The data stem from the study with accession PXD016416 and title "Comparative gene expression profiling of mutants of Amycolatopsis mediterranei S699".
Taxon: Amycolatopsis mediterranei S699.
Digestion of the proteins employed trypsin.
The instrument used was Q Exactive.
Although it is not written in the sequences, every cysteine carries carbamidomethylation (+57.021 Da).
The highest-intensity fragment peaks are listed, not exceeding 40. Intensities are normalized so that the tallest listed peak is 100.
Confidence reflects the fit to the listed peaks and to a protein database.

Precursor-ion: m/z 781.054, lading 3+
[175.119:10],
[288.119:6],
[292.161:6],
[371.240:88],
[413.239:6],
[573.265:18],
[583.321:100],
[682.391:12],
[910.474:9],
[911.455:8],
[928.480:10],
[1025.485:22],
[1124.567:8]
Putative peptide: WSEAVLELMSAVDNNVPDPVR - good
Elemental formula: C102H161N27O34S
Calculated mass: 2340.1420 Da
Explained intensity: 98%
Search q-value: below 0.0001
Organism: Amycolatopsis mediterranei
Precursor neutral mass: 2340.140 Da
Residues whose order the peaks leave open: W1-V5, L6-L8, M9-A11, P17-D18, P19-V20
Assigned peaks: 175.119 = y1, 288.119 = internal SEA, 292.161 = y5 2+, 371.240 = y3, 413.239 = internal EAVL, 573.265 = b5, 583.321 = y5, 682.391 = y6, 910.474 = y8, 928.480 = b8, 1025.485 = y9, 1124.567 = y10